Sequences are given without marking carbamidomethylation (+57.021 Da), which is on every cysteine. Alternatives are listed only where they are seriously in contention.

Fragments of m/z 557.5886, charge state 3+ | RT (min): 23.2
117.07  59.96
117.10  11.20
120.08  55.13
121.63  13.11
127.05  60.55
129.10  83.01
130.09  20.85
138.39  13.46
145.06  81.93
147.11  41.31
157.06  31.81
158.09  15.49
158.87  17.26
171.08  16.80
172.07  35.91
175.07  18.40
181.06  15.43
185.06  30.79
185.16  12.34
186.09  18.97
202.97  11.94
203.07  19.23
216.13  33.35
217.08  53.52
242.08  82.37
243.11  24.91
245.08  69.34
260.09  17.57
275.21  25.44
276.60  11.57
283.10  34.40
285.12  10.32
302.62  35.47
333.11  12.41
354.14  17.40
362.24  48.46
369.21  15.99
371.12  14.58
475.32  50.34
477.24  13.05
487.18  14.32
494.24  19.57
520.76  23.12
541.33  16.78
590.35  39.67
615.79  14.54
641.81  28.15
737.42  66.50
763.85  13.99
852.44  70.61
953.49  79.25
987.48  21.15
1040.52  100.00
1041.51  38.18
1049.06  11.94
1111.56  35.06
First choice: GSDEGNASTDFDISKK
ID confidence: 0.99
Modified residues: none | Molecular formula: C68H107N19O30 | Calculated monoisotopic mass: 1669.7431 Da | Mass error: +0.5 ppm | Explained intensity: 78% | Species: Aspergillus brasiliensis | Neutral mass: 1669.744 Da
Marked peaks:
147.11 → y1+
275.21 → y2+
362.24 → y3+
475.32 → y4+
590.35 → y5+
737.42 → y6+
369.21 → y6++
852.44 → y7+
953.49 → y8+
477.24 → y8++
1040.52 → y9+
520.76 → y9++
1111.56 → y10+
641.81 → y12++
763.85 → y14++
145.06 → b2+
260.09 → b3+
129.10 → y1-H2O+
130.09 → y1-NH3+
127.05 → b2-H2O+
242.08 → b3-H2O+
371.12 → b4-H2O+
117.07 → a2+
158.09 → NA-CO internal
172.07 → GN internal
175.07 → SD-CO internal
185.06 → SD-H2O internal
186.09 → NA internal
203.07 → SD internal
216.13 → SK internal
217.08 → TD internal
243.11 → GNA internal
245.08 → DE internal
120.08 → immonium F

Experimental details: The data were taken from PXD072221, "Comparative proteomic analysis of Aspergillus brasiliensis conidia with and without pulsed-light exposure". organism=Aspergillus brasiliensis CBS 101740. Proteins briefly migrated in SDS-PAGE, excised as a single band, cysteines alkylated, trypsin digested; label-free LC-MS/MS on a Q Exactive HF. Experimental condition: strain: CBS 101740; material: conidia; treatment: pulsed light; dose: 1.24 J/cm2. Digestion enzyme: trypsin. MS used: Q Exactive HF.